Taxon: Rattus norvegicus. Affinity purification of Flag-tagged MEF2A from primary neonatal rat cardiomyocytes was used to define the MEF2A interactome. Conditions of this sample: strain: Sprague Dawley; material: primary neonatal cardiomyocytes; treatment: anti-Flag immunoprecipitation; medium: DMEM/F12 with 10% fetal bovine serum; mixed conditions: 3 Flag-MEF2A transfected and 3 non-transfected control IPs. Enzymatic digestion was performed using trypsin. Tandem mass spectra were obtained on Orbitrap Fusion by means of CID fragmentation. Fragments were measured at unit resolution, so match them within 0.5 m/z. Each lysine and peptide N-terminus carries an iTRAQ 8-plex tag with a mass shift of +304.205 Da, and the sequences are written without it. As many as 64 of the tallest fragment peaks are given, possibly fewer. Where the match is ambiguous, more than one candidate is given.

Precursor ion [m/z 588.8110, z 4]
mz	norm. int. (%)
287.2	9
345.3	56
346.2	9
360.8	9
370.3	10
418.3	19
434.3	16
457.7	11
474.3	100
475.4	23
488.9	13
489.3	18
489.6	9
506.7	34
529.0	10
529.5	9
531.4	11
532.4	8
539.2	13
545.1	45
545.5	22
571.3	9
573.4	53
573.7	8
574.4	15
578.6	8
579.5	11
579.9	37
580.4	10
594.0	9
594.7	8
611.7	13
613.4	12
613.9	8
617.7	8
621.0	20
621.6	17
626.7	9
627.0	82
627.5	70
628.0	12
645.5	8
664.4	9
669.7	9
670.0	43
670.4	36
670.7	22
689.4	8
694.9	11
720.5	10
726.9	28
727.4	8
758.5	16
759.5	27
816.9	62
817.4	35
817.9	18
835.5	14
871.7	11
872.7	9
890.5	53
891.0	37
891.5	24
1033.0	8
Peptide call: NKDTGTYEDFVEGLR
Posterior probability: 99%
Alternative assignments: -
Modified residues: only the fixed ones; Molecular formula: C89[13C]14H162N26[15N]2O34; Mass error: -3.0 ppm; Bonds covered: 8 of 14; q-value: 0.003; From protein: Myosin light chain 3 (Myl3, P16409); Residues: 129-143; Taxon: Rattus norvegicus
Annotated peaks: 345.3 [y3], 360.8 [y6^2], 418.3 [y7^2], 474.3 [y4], 475.4 [y4 M+1], 573.4 [y5], 613.4 [b6^2], 694.9 [b7^2], 720.5 [y6], 759.5 [b8^2], 816.9 [b9^2], 835.5 [y7], 890.5 [b10^2], 1033.0 [b13^2]